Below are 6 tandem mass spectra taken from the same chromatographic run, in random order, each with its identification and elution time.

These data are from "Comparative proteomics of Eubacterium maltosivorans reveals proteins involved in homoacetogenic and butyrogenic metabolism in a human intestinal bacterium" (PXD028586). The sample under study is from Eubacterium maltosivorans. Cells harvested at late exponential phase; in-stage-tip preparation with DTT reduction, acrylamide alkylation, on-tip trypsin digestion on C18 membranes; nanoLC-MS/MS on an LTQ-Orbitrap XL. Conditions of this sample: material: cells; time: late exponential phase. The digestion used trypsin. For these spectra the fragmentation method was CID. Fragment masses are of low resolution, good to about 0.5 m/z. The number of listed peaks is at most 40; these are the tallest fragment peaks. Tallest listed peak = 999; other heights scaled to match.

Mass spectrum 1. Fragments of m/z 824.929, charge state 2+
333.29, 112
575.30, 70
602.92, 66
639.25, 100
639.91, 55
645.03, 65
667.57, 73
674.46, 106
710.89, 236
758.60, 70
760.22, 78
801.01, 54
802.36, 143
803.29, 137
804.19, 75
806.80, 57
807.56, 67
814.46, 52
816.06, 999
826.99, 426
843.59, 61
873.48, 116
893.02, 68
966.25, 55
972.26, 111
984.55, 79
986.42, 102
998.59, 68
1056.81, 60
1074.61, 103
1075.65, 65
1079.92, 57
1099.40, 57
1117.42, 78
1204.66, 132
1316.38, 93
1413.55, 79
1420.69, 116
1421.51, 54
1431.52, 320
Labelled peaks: 333.29 y3 +DAK | 575.30 y5 +LE | 674.46 y6 +V | 802.36 y7 +K | 873.48 y8 +A | 986.42 y9 +L | 1117.42 y10 +M | 1204.66 y11 +S | 602.92 y11^2 | 667.57 y12^2 +E | 1420.69 y13 +S | 710.89 y13^2 | 1074.61 b10 | 1431.52 b13 +LED | 645.03 b6-H2O | 1413.55 b13-H2O | 816.06 p-H2O^2 | 1075.65 b10 13C | 1421.51 y13 13C
Candidate: EVSESMLAKVLEDAK
How sure: confident, 99%
Also possible: none close
RT: 109.5 min

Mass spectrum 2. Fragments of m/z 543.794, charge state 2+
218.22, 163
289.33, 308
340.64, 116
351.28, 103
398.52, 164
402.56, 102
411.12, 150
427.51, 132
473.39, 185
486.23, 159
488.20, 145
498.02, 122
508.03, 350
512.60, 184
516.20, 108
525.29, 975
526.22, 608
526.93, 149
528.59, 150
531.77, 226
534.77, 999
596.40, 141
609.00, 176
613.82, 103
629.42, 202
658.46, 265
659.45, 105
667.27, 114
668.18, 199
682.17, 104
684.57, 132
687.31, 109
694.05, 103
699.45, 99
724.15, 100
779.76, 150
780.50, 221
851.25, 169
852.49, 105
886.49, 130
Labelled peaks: 218.22 y2 +AK | 289.33 y3 +A | 402.56 y4 +L | 473.39 y5 +A | 658.46 y7 +NA | 886.49 y9 +DL | 411.12 b4-H2O | 525.29 b5-H2O | 596.40 b6-H2O | 667.27 b7-H2O | 780.50 b8-H2O | 534.77 p-H2O^2 | 659.45 y7 13C
Candidate: EADLNAALAAK
How sure: confident, 99%
Also possible: none close
RT: 39.2 min

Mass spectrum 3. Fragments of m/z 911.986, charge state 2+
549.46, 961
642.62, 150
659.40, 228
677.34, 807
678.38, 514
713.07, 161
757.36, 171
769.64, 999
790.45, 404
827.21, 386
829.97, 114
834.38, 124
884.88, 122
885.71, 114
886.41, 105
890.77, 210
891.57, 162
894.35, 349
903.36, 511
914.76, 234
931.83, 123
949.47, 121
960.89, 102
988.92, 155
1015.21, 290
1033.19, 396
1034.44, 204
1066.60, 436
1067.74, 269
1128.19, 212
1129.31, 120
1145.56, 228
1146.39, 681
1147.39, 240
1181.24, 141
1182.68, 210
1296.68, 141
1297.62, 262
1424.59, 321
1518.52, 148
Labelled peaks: 549.46 y5 | 677.34 y6 +K | 790.45 y7 +I | 1066.60 y9 +YL | 1296.68 y11 +DD | 1424.59 y13 +GA | 713.07 y13^2 | 769.64 y14^2 +L | 827.21 y15^2 +D | 757.36 b8 | 1033.19 b10 +YL | 1146.39 b11 +I | 1518.52 b14 +KPF | 659.40 y6-H2O | 886.41 y8-NH3 | 1067.74 y9 13C | 1147.39 b11 13C
Candidate: GLDLGADDYLIKPFSAK
How sure: confident, 99%
Also possible: none close
RT: 109.5 min

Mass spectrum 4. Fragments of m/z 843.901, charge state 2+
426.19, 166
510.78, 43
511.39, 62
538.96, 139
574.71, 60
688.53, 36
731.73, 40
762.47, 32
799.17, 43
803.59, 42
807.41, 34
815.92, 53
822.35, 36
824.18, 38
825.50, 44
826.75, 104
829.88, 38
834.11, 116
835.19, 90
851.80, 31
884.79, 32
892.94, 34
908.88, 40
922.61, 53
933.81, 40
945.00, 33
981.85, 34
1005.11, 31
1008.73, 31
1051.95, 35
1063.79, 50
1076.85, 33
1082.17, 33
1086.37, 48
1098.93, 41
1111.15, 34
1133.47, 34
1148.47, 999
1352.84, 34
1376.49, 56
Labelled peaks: 825.50 y6 | 922.61 y7 +P | 1148.47 y9 +PE | 574.71 y9^2 | 1376.49 y11 +DI | 762.47 y12^2 +F | 426.19 b3 +YFD | 538.96 b4 +I | 807.41 y6-H2O
Candidate: YFDIPEPVQEMYR
How sure: confident, 99%
Also possible: none close
RT: 111.4 min

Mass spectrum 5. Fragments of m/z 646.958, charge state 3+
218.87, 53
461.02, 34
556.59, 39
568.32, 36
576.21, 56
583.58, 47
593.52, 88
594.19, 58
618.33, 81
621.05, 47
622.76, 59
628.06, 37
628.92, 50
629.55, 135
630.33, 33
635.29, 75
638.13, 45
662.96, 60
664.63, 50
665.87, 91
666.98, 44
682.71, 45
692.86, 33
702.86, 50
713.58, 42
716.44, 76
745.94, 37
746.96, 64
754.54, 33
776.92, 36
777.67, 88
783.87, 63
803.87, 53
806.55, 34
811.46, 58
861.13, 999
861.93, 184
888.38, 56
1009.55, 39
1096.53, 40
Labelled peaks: 593.52 y5 | 745.94 y12^2 | 861.13 y14^2 +DD | 618.33 y15^3 +M
Candidate: SMDDSEFNRYTFEVAK
How sure: confident, 99%
Also possible: none close
RT: 85.1 min

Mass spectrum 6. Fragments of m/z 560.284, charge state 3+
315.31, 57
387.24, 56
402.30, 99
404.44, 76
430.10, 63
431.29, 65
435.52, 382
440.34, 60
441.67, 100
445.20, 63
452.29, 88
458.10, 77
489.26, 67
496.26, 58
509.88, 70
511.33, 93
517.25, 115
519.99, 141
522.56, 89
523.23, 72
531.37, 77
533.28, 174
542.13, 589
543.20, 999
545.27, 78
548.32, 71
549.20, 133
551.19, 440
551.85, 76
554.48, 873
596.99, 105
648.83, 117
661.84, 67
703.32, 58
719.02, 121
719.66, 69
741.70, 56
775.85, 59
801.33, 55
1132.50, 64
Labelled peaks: 402.30 y3 +NIR | 440.34 y7^2 | 596.99 y10^2 +KGQ | 441.67 y11^3 +E | 719.02 y12^2 +D | 431.29 y7-H2O^2 | 1132.50 b10-NH3 | 517.25 y13^3 or b9^2 | 554.48 p-H2O^3
Candidate: ELDEKGQAYDKNIR
How sure: confident, 99%
Also possible: none close
RT: 15.8 min